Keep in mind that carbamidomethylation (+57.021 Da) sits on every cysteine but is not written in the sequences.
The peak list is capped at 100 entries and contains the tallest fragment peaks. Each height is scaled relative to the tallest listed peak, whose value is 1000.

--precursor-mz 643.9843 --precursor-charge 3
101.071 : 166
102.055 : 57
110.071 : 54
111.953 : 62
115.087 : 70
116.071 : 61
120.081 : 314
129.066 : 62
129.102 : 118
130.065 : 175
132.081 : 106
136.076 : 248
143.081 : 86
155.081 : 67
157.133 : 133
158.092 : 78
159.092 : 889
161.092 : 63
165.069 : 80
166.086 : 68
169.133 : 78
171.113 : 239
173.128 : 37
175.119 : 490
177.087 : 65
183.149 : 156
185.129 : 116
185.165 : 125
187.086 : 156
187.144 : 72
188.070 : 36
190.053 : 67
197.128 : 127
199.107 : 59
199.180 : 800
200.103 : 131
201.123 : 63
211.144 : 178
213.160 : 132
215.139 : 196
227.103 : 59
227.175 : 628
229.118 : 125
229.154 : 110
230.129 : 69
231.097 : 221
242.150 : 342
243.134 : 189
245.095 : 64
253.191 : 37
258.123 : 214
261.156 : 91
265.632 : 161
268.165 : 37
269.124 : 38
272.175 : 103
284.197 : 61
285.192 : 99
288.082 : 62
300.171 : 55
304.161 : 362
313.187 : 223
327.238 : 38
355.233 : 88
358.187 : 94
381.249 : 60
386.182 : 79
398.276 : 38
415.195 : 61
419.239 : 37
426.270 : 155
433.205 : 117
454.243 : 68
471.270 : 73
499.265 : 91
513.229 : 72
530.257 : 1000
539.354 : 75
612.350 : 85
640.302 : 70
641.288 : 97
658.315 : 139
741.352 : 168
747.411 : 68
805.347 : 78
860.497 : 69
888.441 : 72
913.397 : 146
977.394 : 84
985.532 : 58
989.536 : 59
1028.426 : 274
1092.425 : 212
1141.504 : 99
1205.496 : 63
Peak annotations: y1 +R 175.119 | y2 +E 304.161 | y3 +E 433.205 | y4 +P 530.257 | y4^2+ 265.632 | y5 +Q 658.315 | y6 +M[Oxidation] 805.347 | y8 +GD 977.394 | y9 +D 1092.425 | b2 +LL 227.175 | b6 539.354 | y1-NH3 158.092 | y3-H2O 415.195 | y4-NH3 513.229 | y5-H2O 640.302 | y5-NH3 641.288 | y6-CH4SO 741.352 | y8-CH4SO 913.397 | y9-CH4SO 1028.426 | y10-CH4SO 1141.504 | a2 199.180 | int(AA-CO) 115.087 | int(GA) 129.066 | int(AA) 143.081 | int(IG) 171.113 | int(PE-CO) 199.107 | int(GAA) 200.103 | int(LD-CO) 201.123 | int(PE) 227.103 | int(LD) 229.118 | int(AW-CO) 230.129 | int(IGA) 242.150 | int(AW) 258.123 | int(WL-CO) 272.175 | int(LIG) 284.197 | int(DGD) 288.082 | int(WL) 300.171 | int(IGAA) 313.187 | int(LIGA) 355.233 | int(GAAW) 386.182 | imm Q 101.071 | imm E 102.055 | imm W 159.092
Peptide matches:
  LLIGAAWLDGDM[Oxidation]QPEER: high
Mods: oxidation on M12
Theoretical neutral mass: 1928.9302 Da
Precursor mass error: +0.4 ppm
Intensity explained: 63%
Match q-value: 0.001
Source protein: Co-chaperone DjlA N-terminal domain-containing protein (Synpcc7942_1506, Q31N33)
Position in protein: 17-33
Precursor neutral mass: 1928.931 Da
Order not fixed by the main ion series: I3-A6, W7-L8, G10-D11

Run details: Taxon: Synechococcus elongatus PCC 7942 = FACHB-805. The study examines how thylakoid membranes and photosynthetic complexes are formed in the cyanobacterium Synechococcus elongatus PCC 7942. Thylakoid biogenesis was modulated by light: cultures were grown 14 days under growth light or high light, then the high-light culture was moved to low light for 5 days. Thylakoid membrane proteomes were compared across these stages by label-free quantification. Isolated thylakoid membranes digested in-solution with trypsin (Rapigest, ammonium bicarbonate), C18 StageTip desalting; nanoLC-MS/MS on a Q Exactive in data-dependent top-10 mode; label-free quantification in Progenesis QI. Recorded for this sample: strain: PCC 7942; material: isolated thylakoid membranes; genotype: wild type; medium: BG11; treatment: growth light (40 µmol photons m-2 s-1); time: 14 days. The protein sample was treated with trypsin for digestion. Mass spectrometer used: Q Exactive.